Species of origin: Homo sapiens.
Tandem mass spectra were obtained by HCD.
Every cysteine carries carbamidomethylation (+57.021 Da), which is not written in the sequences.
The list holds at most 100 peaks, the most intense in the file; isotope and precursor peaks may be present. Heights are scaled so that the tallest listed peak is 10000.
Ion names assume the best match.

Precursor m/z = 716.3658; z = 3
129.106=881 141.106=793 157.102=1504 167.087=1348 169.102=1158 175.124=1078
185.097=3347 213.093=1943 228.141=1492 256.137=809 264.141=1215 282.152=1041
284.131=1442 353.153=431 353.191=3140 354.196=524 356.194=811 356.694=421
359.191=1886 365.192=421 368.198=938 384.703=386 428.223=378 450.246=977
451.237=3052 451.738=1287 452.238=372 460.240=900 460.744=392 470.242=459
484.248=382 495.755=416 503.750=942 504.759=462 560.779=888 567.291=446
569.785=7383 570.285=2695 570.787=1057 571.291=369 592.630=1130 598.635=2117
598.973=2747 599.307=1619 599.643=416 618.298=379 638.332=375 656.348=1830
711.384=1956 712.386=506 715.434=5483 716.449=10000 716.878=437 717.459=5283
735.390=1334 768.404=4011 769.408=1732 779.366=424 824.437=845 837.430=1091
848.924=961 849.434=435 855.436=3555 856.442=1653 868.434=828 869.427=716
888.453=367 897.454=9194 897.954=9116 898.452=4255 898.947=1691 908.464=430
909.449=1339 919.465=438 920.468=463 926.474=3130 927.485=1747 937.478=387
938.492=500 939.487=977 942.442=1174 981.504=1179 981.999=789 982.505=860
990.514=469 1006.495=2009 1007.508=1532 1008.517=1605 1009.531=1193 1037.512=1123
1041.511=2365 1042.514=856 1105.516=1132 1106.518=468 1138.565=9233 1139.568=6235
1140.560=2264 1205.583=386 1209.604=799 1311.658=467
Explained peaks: 656.348 y13++, 185.097 b2, 282.152 b3, 353.191 b4, 450.246 b5, 937.478 b10, 1008.517 b11, 167.087 b2-H2O, 264.141 b3-H2O, 919.465 b10-H2O, 990.514 b11-H2O, 157.102 a2, 354.196 b4 isotope, 920.468 b10-H2O isotope
Candidate sequences:
1. PSPAPPSTTTAPDASGPQKRSP (60%)